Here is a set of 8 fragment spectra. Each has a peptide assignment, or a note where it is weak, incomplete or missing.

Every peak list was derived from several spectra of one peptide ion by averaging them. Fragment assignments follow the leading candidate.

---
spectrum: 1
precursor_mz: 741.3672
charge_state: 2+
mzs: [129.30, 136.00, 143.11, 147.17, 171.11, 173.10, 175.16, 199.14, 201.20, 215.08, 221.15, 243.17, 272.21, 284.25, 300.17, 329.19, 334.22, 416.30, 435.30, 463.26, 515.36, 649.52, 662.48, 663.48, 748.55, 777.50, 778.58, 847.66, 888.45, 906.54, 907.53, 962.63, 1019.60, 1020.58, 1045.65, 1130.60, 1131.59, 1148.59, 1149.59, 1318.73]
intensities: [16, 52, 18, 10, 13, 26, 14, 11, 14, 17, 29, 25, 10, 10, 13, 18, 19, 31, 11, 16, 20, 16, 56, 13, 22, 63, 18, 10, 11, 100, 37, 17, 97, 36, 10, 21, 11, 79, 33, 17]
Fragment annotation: {"175.16": "y1", "272.21": "y2", "329.19": "y3", "416.30": "y4", "515.36": "y5", "662.48": "y6", "777.50": "y7", "906.54": "y8", "1019.60": "y9", "1148.59": "y10", "1318.73": "y12", "221.15": "b2", "334.22": "b3", "463.26": "b4", "888.45": "y8-H2O", "1130.60": "y10-H2O", "435.30": "a4", "663.48": "y6 isotope", "778.58": "y7 isotope", "907.53": "y8 isotope", "1020.58": "y9 isotope", "1149.59": "y10 isotope"}
Suggested sequence: YGIELEDFVSGPR
Match confidence: almost certain
PTMs: none | Chemical formula: C67H100N16O22 | Theoretical neutral mass: 1480.7198 Da | Intensity explained: 71%

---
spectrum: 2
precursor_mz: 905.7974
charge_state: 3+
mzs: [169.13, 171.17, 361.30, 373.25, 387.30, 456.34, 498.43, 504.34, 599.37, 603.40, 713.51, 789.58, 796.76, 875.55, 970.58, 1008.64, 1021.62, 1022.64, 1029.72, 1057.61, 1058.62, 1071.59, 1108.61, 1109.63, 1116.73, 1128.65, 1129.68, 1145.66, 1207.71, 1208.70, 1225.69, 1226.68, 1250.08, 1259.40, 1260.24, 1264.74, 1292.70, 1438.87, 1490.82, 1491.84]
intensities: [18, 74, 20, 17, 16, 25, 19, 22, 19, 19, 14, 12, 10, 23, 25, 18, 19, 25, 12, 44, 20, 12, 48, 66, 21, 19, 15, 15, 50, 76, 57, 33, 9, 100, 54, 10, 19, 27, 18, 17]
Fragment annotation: {"498.43": "y4", "599.37": "y5", "713.51": "y6", "970.58": "y9", "1057.61": "y10", "1128.65": "y11", "1225.69": "y12", "1259.40": "y24++", "1490.82": "b14", "1109.63": "b22++", "1207.71": "y12-H2O", "1208.70": "y12-NH3", "1108.61": "b11-NH3", "171.17": "a2", "387.30": "a4", "1058.62": "y10 isotope", "1129.68": "y11 isotope", "1226.68": "y12 isotope", "1491.84": "b14 isotope"}
Suggested sequence: VVSEATDIGRPAFFPASGLSNTFGFK
Match confidence: highly likely
PTMs: none | Chemical formula: C125H187N31O37 | Theoretical neutral mass: 2714.3704 Da | Intensity explained: 64%

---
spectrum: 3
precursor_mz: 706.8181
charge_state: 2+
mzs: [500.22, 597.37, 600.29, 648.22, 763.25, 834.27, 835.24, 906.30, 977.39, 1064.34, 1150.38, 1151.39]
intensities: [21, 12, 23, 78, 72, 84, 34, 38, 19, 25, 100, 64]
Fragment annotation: {"648.22": "y8", "763.25": "y9", "834.27": "y10", "1150.38": "y14", "977.39": "b11-NH3", "835.24": "y10 isotope", "1151.39": "y14 isotope"}
Suggested sequence: VYSSAAADGDGAGSGK
Match confidence: highly likely
PTMs: none | Chemical formula: C57H89N17O25 | Theoretical neutral mass: 1411.6216 Da | Intensity explained: 79%

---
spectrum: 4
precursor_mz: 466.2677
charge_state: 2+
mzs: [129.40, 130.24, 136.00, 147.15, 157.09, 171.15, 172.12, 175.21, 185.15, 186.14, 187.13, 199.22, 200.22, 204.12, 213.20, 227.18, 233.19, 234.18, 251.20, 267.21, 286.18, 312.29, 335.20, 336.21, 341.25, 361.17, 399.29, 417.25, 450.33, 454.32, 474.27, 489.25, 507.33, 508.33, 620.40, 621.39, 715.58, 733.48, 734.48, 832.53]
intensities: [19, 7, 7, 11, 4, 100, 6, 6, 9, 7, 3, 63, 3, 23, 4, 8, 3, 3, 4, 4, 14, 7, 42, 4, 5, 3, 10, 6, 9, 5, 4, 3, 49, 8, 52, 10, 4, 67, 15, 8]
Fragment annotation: {"147.15": "y1", "204.12": "y2", "335.20": "y3", "450.33": "y4", "507.33": "y5", "620.40": "y6", "733.48": "y7", "832.53": "y8", "199.22": "b2", "312.29": "b3", "489.25": "y5-H2O", "715.58": "y7-H2O", "171.15": "a2", "508.33": "y5 isotope", "621.39": "y6 isotope", "734.48": "y7 isotope"}
Suggested sequence: VVILGDMGK
Match confidence: almost certain
PTMs: none | Chemical formula: C41H74N10O12S | Theoretical neutral mass: 930.5208 Da | Intensity explained: 76%

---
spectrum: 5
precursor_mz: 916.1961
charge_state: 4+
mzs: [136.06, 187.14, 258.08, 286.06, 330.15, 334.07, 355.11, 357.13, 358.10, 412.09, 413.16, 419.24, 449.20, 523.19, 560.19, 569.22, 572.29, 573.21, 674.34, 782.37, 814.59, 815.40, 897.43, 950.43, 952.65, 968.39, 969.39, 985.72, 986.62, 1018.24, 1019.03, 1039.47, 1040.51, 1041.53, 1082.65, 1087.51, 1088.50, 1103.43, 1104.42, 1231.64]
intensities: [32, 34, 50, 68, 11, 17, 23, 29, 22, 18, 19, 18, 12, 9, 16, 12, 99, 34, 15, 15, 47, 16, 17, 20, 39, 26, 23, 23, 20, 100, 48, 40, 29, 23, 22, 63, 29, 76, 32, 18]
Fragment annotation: {"572.29": "y6", "1103.43": "y11", "1231.64": "y12", "814.59": "y16++", "952.65": "y18++", "286.06": "b2", "357.13": "b3", "897.43": "b7", "449.20": "b7++", "968.39": "b8", "330.15": "y3-NH3", "569.22": "b5-H2O", "950.43": "b8-H2O", "258.08": "a2", "1018.24": "y19++ or b17++", "136.06": "imm(Y)", "573.21": "y6 isotope", "1104.42": "y11 isotope"}
Suggested sequence: VWAETFYAMAEN[Deamidated]NVMFEGILLKPSM[Oxidation]VTPGAEAK
Match confidence: about even
Other possibilities: VWAETFYAMAENN[Deamidated]VMFEGILLKPSM[Oxidation]VTPGAEAK - about even
Same sequence; the site is what is uncertain.

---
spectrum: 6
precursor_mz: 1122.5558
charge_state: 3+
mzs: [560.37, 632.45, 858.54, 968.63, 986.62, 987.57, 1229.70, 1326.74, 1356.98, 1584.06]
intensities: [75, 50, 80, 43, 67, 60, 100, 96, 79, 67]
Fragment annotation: {"560.37": "y6", "858.54": "y9", "987.57": "y10", "1229.70": "y12", "1356.98": "y26++", "986.62": "b10", "1326.74": "b13"}
Suggested sequence: VTPGDALSMNRPSEAPPTSVEELQ[Deamidated]NLAGGADIK
Match confidence: less likely
Other possibilities: VTPGDALSMN[Deamidated]RPSEAPPTSVEELQNLAGGADIK - less likely; VTPGDALSMNRPSEAPPTSVEELQN[Deamidated]LAGGADIK - less likely
Same sequence; the site is what is uncertain.

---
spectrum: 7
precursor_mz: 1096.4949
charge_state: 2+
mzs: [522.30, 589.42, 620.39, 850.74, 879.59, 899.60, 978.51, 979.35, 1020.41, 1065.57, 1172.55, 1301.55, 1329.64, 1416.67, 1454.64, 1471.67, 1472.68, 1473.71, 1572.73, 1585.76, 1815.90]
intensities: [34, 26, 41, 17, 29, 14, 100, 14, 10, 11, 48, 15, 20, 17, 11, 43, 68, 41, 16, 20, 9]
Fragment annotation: {"620.39": "y5", "978.51": "y8", "1172.55": "y10", "1301.55": "y11", "1472.68": "y14", "1585.76": "y15", "850.74": "y16++", "879.59": "y17++", "1020.41": "b11", "1329.64": "b14", "1572.73": "b16", "1454.64": "y14-H2O", "589.42": "b6-H2O", "979.35": "y8 isotope", "1473.71": "y14 isotope"}
Suggested sequence: YTIGGDLGGGEGHN[Deamidated]GWVSC[Carbamidomethyl]VR
Match confidence: highly likely
PTMs: deamidation on N14 and carbamidomethylation on C19 | Chemical formula: C93H138N28O32S | Theoretical neutral mass: 2190.9753 Da | Intensity explained: 79%

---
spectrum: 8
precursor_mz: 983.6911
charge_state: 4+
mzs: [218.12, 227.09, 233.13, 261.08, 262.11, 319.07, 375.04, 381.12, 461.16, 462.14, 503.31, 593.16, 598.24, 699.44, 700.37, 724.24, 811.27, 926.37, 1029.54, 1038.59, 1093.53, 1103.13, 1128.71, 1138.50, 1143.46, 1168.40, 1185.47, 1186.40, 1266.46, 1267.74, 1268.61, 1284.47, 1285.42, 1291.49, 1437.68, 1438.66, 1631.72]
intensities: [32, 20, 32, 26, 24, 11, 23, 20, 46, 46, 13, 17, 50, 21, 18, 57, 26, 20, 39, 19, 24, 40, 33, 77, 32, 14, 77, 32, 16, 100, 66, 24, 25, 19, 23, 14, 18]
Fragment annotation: {"218.12": "y2", "461.16": "y5", "598.24": "y6", "1143.46": "y11", "1437.68": "y13", "1631.72": "y15", "1267.74": "y23++", "724.24": "b6", "811.27": "b7", "1185.47": "b10", "1284.47": "b11", "699.44": "b12++", "1093.53": "y20-H2O++", "593.16": "b5-H2O", "1168.40": "b10-NH3", "1266.46": "b11-H2O", "1186.40": "b10 isotope", "1438.66": "y13 isotope"}
Suggested sequence: YENM[Oxidation]GLSMQDVLFLAN[Deamidated]DDNIGHFFDSTLEHGADAK
Match confidence: about even
Other possibilities: YENM[Oxidation]GLSMQDVLFLANDDN[Deamidated]IGHFFDSTLEHGADAK - less likely; YENM[Oxidation]GLSMQ[Deamidated]DVLFLANDDNIGHFFDSTLEHGADAK - less likely
Same sequence; the site is what is uncertain.

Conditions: The sample was obtained from Zea mays. The fragments were produced by HCD. Fragment m/z values are accurate only to about 0.5.